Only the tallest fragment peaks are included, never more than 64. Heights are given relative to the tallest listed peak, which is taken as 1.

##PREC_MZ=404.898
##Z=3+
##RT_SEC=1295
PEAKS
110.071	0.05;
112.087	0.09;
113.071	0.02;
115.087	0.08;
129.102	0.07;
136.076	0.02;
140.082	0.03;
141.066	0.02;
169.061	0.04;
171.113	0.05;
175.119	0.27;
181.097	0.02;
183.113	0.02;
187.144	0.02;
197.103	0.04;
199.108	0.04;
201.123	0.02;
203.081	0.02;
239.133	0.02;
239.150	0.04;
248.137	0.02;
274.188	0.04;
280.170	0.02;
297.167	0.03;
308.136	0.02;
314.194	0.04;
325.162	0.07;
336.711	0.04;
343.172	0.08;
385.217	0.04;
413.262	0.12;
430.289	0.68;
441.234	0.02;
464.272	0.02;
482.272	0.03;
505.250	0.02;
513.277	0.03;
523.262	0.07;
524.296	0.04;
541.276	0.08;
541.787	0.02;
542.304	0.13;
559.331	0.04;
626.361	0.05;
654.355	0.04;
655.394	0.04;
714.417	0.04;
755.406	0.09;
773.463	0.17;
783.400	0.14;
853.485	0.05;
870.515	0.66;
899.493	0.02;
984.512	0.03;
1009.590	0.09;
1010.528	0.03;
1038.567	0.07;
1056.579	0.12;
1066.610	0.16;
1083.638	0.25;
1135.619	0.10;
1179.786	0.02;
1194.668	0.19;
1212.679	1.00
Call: EGRPTIEVRR (prob. 0.99)
Modifications: none
Cleavages seen: 7 of 9
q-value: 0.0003
Measured neutral mass: 1211.672 Da
Order taken from the database: G2-R3, V8-R9
Assignments:
mz,ion
112.087,immonium R-NH3
169.061,b(2)-H2O
171.113,internal-PT-CO
175.119,y(1)
181.097,internal-PT-H2O
199.108,internal-PT
280.170,y(4) 2+
314.194,y(2)-NH3
325.162,b(3)-H2O
336.711,y(5) 2+
343.172,b(3)
385.217,internal-EVR
413.262,y(3)-NH3
430.289,y(3)
441.234,internal-PTIE
513.277,a(5)
523.262,b(5)-H2O
541.276,b(5)
542.304,y(4)-NH3
559.331,y(4)
626.361,a(6)
654.355,b(6)
655.394,y(5)-NH3
755.406,a(7)
773.463,y(6)
783.400,b(7)
853.485,y(7)-NH3
870.515,y(7)
1009.590,y(8)-NH3
1038.567,b(9)
1066.610,y(9)-NH3
1083.638,y(9)
1212.679,precursor

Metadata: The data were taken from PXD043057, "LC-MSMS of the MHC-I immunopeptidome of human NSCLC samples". Material from Homo sapiens was analysed. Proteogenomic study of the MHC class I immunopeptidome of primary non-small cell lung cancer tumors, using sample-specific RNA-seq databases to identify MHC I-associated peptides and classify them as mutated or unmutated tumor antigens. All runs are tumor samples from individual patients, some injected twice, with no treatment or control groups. Experimental condition: material: lung tumor tissue; clinical group: non-small cell lung carcinoma; extract: MHC class I immunoprecipitation (W6/32), eluted peptides. Enzyme: none (no digestion step). MS instrument: orbitrap.